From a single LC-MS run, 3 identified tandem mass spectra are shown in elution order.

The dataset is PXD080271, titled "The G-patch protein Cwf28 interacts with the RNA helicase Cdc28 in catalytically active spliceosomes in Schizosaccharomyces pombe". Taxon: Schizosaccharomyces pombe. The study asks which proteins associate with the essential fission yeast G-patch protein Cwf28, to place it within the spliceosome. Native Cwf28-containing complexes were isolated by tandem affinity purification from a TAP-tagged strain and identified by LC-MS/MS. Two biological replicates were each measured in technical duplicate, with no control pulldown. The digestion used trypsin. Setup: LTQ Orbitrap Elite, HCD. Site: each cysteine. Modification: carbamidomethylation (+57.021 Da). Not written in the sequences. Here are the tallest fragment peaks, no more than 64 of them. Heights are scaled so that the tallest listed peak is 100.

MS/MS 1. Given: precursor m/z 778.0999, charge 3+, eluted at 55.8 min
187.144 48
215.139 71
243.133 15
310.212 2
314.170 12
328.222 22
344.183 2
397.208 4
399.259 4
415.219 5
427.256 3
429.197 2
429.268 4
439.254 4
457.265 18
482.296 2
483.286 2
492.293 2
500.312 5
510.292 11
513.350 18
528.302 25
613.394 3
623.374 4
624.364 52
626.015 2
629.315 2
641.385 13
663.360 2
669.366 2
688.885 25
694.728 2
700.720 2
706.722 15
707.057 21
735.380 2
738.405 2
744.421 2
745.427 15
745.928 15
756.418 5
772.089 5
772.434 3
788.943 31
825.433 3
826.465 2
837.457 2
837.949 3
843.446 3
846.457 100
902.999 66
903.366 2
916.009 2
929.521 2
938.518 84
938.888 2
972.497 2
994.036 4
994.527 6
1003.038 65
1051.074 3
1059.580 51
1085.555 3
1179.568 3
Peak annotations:
a2 187.144
b2 215.139
internal LE 243.133
b3-H2O 310.212
internal LEA 314.170
b3 328.222
internal LLEA 427.256
internal EAID 429.197
a4 429.268
b4-H2O 439.254
b4 457.265
b5-H2O 510.292
y4 513.350
b5 528.302
a6 613.394
b6-H2O 623.374
y11^2 624.364
b6 641.385
y12^2 688.885
y19^3 706.722
y19^3+i 707.057
b7-H2O 738.405
y20^3 744.421
y13^2 745.427
y13^2+i 745.928
b7 756.418
p-H2O^3 772.089
y14^2 788.943
b8-H2O 825.433
y15-H2O^2 837.457
y15-NH3^2 837.949
b8 843.446
y15^2 846.457
y16^2 902.999
y17^2 938.518
y18-H2O^2 994.036
y18-NH3^2 994.527
y18^2 1003.038
y19-NH3^2 1051.074
y19^2 1059.580
Suggested sequence: TLLEAIDSIEPPARPTDKPLR (0.99)
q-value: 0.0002; Residues whose order the peaks leave open: P11-D17, K18-R21

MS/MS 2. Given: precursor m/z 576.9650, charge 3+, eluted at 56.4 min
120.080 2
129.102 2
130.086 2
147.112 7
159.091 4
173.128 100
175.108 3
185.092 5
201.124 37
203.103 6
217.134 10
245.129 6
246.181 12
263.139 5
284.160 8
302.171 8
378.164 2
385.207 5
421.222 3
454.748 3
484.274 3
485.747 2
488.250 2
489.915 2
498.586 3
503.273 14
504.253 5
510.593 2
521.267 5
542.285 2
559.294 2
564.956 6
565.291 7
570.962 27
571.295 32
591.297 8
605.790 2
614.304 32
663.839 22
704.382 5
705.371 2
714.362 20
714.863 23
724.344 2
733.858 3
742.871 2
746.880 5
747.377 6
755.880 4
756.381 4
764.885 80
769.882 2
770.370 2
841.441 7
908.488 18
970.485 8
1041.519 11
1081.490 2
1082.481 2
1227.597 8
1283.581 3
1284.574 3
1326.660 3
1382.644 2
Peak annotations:
y1-H2O 129.102
y1-NH3 130.086
y1 147.112
Imm-W 159.091
a2 173.128
internal TT-CO 175.108
internal TT-H2O 185.092
b2 201.124
internal TT 203.103
y2 246.181
b3-H2O 284.160
b3 302.171
b4-H2O 385.207
y7^2 421.222
b5-H2O 484.274
y8^2 485.747
internal TTVW 488.250
b9-H2O^2 504.253
y9^2 521.267
p-H2O^3 570.962
p-NH3^3 571.295
y5 591.297
y10-NH3^2 605.790
y10^2 614.304
y11^2 663.839
y6 704.382
y12^2 714.362
y12^2+i 714.863
y13-H2O^2 755.880
y13-H2O^2+i 756.381
y13^2 764.885
y7 841.441
y8 970.485
y9 1041.519
y10 1227.597
y11 1326.660
Suggested sequence: SLTTVWAEHLSEEVK (0.99)
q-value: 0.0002; Residues whose order the peaks leave open: S1-L2, S11-E13

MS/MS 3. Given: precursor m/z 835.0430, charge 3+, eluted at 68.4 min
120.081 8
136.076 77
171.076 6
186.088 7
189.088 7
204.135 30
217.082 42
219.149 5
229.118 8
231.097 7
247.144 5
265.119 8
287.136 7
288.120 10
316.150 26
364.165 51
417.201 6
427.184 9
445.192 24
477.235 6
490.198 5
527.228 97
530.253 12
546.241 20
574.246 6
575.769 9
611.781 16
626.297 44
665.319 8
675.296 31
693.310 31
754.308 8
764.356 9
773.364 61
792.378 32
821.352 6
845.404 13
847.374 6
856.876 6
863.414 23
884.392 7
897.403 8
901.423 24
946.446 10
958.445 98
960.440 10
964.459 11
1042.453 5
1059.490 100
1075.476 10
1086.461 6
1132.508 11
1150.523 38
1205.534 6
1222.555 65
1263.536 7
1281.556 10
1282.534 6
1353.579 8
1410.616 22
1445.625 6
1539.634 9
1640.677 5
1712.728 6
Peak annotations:
Imm-F 120.081
Imm-Y 136.076
internal GQ 186.088
a2 189.088
y2 204.135
b2 217.082
internal FV-CO 219.149
internal VE 229.118
internal ET 231.097
internal FV 247.144
internal YT 265.119
internal TGQ 287.136
internal TEG 288.120
b3 316.150
y3 364.165
a4 417.201
b4-H2O 427.184
b4 445.192
internal VETF 477.235
y4 527.228
y9^2 530.253
b5 546.241
y10^2 611.781
y5 626.297
b6-H2O 675.296
b6 693.310
y6 773.364
b7 792.378
b8-H2O 845.404
y15-H2O^2 847.374
b8 863.414
y7-NH3 884.392
y16-NH3^2 897.403
y7 901.423
b9-H2O 946.446
y8 958.445
b9 964.459
y9 1059.490
b11-H2O 1132.508
b11 1150.523
y10-NH3 1205.534
y10 1222.555
b12 1281.556
y12 1410.616
Suggested sequence: TDVETFVATEGMYTGQFVYCGK (0.99)
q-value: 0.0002; Residues whose order the peaks leave open: T1-D2, G21-K22